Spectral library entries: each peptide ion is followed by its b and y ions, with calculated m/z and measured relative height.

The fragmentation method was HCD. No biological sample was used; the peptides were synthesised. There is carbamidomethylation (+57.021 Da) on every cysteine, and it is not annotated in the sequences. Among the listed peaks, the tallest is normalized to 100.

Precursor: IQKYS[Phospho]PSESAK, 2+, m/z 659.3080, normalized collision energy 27
242.15,100 <b2+>;
1076.47,98 <y9+>;
538.74,96 <y9++>;
618.31,78 <y6+>;
948.37,67 <y8+>;
602.77,33 <y10++>;
785.31,31 <y7+>;
533.31,27 <b4+>;
147.11,21 <y1+>;
305.18,21 <y3+>;
370.24,15 <b3+>;
218.15,8 <y2+>;
700.31,8 <b5+>;
434.22,7 <y4+>;
1013.43,6 <b8+>

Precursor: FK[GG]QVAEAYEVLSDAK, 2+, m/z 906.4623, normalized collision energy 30
1195.58,100 <y11+>;
1422.71,67 <y13+>;
1294.65,63 <y12+>;
518.27,59 <b3+>;
1124.55,51 <y10+>;
390.21,48 <b2+>;
995.50,39 <y9+>;
533.29,35 <y5+>;
420.21,32 <y4+>;
924.47,28 <y8+>;
617.34,26 <b4+>;
632.36,23 <y6+>;
218.15,20 <y2+>;
761.40,20 <y7+>;
832.93,20 <y14++>;
688.38,15 <b5+>;
498.26,12 <y9++>;
817.42,12 <b6+>;
888.46,11 <b7+>;
333.18,10 <y3+>;
1279.63,8 <b10+>;
1180.56,7 <b9+>;
147.11,6 <y1+>;
1051.52,5 <b8+>;
590.79,3 <b9++>;
1392.72,3 <b11+>;
526.26,2 <b8++>

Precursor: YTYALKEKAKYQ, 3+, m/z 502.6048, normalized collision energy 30
621.35,100 <y10++>;
671.87,58 <y11++>;
147.08,29 <y1+>;
539.82,29 <y9++>;
265.12,20 <b2+>;
504.30,14 <y8++>;
310.14,11 <y2+>;
447.76,8 <y7++>;
766.41,8 <y6+>;
509.27,6 <y4+>;
637.37,6 <y5+>;
894.50,6 <y7+>;
598.84,5 <b10++>;
438.23,4 <y3+>;
680.37,2 <b11++>;
1078.63,2 <y9+>;
499.22,1 <b4+>;
1007.59,1 <y8+>

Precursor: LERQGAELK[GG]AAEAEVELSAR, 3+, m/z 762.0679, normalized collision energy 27
874.46,100 <y8+>;
1074.54,89 <y10+>;
897.48,87 <b8+>;
1003.51,83 <y9+>;
1145.58,72 <y11+>;
803.43,58 <y7+>;
784.39,55 <b7+>;
641.35,51 <b11++>;
674.38,51 <y6+>;
705.87,51 <b12++>;
570.31,50 <b9++>;
605.83,47 <b10++>;
575.31,39 <y5+>;
741.39,37 <b13++>;
655.35,19 <b6+>;
805.91,19 <b14++>;
694.36,17 <y12++>;
855.44,17 <b15++>;
333.19,16 <y3+>;
1139.62,15 <b9+>;
446.27,14 <y4+>;
750.90,13 <y13++>;
399.24,11 <b3+>;
1021.53,9 <y18++>;
527.29,8 <b4+>;
584.32,8 <b5+>;
1210.65,8 <b10+>;
1387.72,8 <y12+>;
243.13,6 <b2+>;
246.16,6 <y2+>;
919.97,6 <b16++>;
175.12,4 <y1+>;
976.51,4 <b17++>

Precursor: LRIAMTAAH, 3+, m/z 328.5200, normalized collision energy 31
156.08,100 <y1+>;
454.31,55 <b4+>;
270.19,46 <b2+>;
227.11,36 <y2+>;
383.28,26 <b3+>;
399.20,23 <y4+>;
298.15,19 <y3+>;
585.35,9 <b5+>;
200.10,2 <y4++>;
530.24,2 <y5+>

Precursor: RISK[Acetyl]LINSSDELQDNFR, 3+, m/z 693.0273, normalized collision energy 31
640.41,100 <b5+>;
679.32,93 <y5+>;
753.50,78 <b6+>;
527.33,53 <b4+>;
792.40,53 <y6+>;
1036.47,45 <y8+>;
551.26,40 <y4+>;
867.54,33 <b7+>;
921.44,31 <y7+>;
436.23,27 <y3+>;
1210.53,27 <y10+>;
1123.50,23 <y9+>;
1285.67,23 <b11+>;
1324.58,23 <y11+>;
1156.63,21 <b10+>;
477.79,16 <b8++>;
320.71,13 <b5++>;
175.12,11 <y1+>;
264.17,10 <b4++>;
322.19,10 <y2+>;
954.57,9 <b8+>;
1041.61,9 <b9+>;
1398.76,7 <b12+>;
377.25,4 <b6++>;
340.16,3 <y5++>

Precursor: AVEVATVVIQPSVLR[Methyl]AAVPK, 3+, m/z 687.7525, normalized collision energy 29
832.02,100 <y16++>;
696.44,87 <y13++>;
796.50,81 <y15++>;
1051.66,72 <y10+>;
300.16,59 <b3+>;
244.17,55 <y2+>;
646.91,47 <y12++>;
171.11,44 <b2+>;
946.07,43 <y18++>;
745.97,39 <y14++>;
881.55,35 <y17++>;
399.22,22 <b4+>;
526.33,21 <y10++>;
590.36,21 <y11++>;
1179.72,18 <y11+>;
470.26,13 <b5+>;
1292.80,11 <y12+>;
571.31,6 <b6+>;
343.23,5 <y3+>;
1391.87,5 <y13+>;
1647.98,4 <b16+>;
147.11,2 <y1+>;
670.38,1 <b7+>

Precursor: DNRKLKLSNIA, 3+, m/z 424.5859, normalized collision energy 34
535.31,100 <b9++>;
478.29,25 <b8++>;
434.77,14 <b7++>;
591.85,11 <b10++>;
378.23,10 <b6++>;
627.36,10 <b5+>;
755.45,8 <b6+>;
386.18,6 <b3+>;
514.27,6 <b4+>;
203.14,5 <y2+>;
578.86,3 <y10++>;
868.54,3 <b7+>;
314.18,2 <b5++>;
645.39,2 <y6+>;
955.57,2 <b8+>